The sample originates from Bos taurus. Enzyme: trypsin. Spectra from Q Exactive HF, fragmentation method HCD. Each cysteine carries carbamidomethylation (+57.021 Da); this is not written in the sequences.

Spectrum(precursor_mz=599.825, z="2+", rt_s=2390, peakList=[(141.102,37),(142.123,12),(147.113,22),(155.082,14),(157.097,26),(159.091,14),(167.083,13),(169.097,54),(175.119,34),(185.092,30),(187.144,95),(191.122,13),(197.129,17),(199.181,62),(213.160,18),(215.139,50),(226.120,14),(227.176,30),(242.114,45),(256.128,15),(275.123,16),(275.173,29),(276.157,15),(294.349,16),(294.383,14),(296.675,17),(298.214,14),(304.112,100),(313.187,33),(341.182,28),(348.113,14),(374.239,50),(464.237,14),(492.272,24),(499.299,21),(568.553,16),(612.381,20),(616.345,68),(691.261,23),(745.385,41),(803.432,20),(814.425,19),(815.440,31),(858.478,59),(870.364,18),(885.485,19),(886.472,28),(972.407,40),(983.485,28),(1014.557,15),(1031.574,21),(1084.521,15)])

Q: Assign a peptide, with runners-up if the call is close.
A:
1) SPGVLEPLGSSR: secure

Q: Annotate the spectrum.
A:
  175.12 y1
  616.35 y6
  745.39 y7
  1014.56 y10
  185.09 b2
  242.11 b3
  341.18 b4
  167.08 b2-H2O
  157.10 a2
  313.19 a4

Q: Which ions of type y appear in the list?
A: y1, y6, y7 and y10.

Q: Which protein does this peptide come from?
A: Serine/arginine repetitive matrix 2 (SRRM2, A0A3Q1M0D6), residues 2114 to 2125.

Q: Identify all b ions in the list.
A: b2, b3 and b4.